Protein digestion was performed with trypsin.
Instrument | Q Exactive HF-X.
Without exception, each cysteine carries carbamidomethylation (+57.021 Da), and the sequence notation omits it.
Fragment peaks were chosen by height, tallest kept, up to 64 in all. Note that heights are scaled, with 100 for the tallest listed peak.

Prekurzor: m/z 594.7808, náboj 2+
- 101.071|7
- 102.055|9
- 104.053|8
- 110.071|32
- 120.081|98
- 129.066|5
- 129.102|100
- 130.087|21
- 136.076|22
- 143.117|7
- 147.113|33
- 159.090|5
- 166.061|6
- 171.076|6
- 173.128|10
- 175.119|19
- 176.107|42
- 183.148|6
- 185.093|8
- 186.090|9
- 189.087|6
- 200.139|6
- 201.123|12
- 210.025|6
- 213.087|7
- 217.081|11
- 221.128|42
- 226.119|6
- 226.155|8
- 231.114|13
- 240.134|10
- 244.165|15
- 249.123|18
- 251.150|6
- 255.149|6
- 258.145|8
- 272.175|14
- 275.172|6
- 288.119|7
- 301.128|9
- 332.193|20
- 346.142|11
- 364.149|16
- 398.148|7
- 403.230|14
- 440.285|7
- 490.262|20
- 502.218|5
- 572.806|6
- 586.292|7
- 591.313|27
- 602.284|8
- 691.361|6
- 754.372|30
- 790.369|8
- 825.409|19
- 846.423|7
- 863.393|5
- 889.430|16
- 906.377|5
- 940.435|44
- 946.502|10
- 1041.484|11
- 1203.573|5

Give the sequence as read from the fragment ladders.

In neutral form, the 2+ precursor at m/z 594.7808 has a mass of 1187.547 Da.

y series, C-terminal residue first, counted from water plus a proton (19.018):
y1 147.113: +128.095 = K
y2 275.172: +128.059 = Q
y3 332.193: +57.021 = G
y4 403.230: +71.037 = A
y5 490.262: +87.032 = S
y6 591.313: +101.051 = T
y7 754.372: +163.059 = Y
y8 825.409: +71.037 = A
y9 940.435: +115.026 = D
y10 1041.484: +101.049 = T
Beyond the last y ion, up to the whole peptide (MH+): 147.07 = F

b ladder from the N-terminus, baseline proton = 1.007:
b2 249.123: +248.116 = a gap consistent with F + T
b3 364.149: +115.026 = D

For the matched peptide, FTDAYTSAGQK, the calculated mass is 1187.546 Da.

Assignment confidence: very high, 99%
Fragment assignments: imm. Q at 101.07, imm. F at 120.08, internal-AG at 129.07, y1-H2O at 129.10, y1-NH3 at 130.09, imm. Y at 136.08, y1 at 147.11, internal-TS-H2O at 171.08, internal-TS at 189.09, internal-TD at 217.08, a2 at 221.13, b2-H2O at 231.11, b2 at 249.12, y2-NH3 at 258.15, y2 at 275.17, internal-TDA at 288.12, y3 at 332.19, b3-H2O at 346.14, b3 at 364.15, y4 at 403.23, y5 at 490.26, y6 at 591.31, y7 at 754.37, y8 at 825.41, y9 at 940.44, y10 at 1041.48